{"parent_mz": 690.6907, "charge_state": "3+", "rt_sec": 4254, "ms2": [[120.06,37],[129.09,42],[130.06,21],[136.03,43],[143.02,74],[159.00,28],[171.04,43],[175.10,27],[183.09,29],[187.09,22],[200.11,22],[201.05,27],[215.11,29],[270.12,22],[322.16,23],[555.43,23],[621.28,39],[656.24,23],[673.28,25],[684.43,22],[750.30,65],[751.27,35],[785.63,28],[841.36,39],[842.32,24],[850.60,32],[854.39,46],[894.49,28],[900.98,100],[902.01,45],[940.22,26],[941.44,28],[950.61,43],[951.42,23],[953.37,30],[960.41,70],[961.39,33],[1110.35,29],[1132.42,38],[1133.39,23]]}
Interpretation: GLVTETSHLD(cam)PIEGIEFR
P(correct): 55%
Next best: GLVTETSH(cam)LDPIEGIEFR (prob. 30%)
These differ only in where the modification sits.
Species: Exaiptasia diaphana | Neutral mass: 2069.050 Da
Marked peaks under the best match: 120.06 [Imm-F], 143.02 [a2], 171.04 [b2], 175.10 [y1], 270.12 [b3], 322.16 [y2], 621.28 [y5], 750.30 [y6], 751.27 [y6 M+1], 785.63 [y13²⁺], 850.60 [y14²⁺], 900.98 [y15²⁺], 941.44 [y16-H2O²⁺], 950.61 [y16²⁺], 960.41 [y8], 961.39 [y8 M+1], 1110.35 [b10], 1132.42 [y9], 1133.39 [y9 M+1]

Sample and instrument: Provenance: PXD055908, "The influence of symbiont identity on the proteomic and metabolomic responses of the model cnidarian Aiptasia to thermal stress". The sample material stems from Exaiptasia diaphana. Sample conditions: material: host tissue fraction (symbionts removed). Digestion enzyme: trypsin. Fragmentation: HCD; instrument: Orbitrap Fusion Lumos. Fragment m/z values are accurate only to about 0.5.